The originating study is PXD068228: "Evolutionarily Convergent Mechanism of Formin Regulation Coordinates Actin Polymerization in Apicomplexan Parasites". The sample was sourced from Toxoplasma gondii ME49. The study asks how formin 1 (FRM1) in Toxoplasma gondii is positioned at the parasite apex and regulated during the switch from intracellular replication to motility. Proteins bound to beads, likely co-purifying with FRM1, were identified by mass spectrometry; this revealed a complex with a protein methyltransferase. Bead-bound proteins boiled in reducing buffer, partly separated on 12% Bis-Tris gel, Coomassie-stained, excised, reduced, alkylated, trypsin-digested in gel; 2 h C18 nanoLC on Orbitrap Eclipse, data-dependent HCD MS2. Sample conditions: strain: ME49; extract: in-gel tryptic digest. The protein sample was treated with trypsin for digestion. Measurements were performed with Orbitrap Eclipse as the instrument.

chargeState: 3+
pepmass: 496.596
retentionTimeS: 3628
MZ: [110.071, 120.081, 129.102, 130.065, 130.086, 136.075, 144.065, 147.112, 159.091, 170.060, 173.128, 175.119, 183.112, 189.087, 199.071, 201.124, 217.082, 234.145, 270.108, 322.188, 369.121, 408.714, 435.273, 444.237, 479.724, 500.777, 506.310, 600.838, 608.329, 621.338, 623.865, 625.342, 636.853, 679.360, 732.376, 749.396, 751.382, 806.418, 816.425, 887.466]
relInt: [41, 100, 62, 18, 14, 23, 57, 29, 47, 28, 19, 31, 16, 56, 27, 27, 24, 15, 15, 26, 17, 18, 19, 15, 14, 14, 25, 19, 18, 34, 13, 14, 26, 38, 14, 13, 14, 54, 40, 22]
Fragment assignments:
129.10  y1-H2O
189.09  a2
110.07  imm H
816.43  y8
679.36  y7
147.11  y1
199.07  b2-H2O
322.19  internal-LAH
217.08  b2
887.47  y9
600.84  y12++
435.27  internal-LLAH
608.33  y6
408.71  y8++
444.24  y9++
234.15  y2
270.11  b3-H2O
500.78  y10++
130.09  y1-NH3
Hits:
  DTASLLAHASSSLSK (prob. 99%)
Modifications: none | Backbone bonds with an ion: 9 of 14 | Source protein: MutS domain protein (MSH1, S8FZK4) | Species: Toxoplasma gondii | Precursor neutral mass: 1486.766 Da | Stretches of unproven order: D1-T2, S4-L5, S10-L13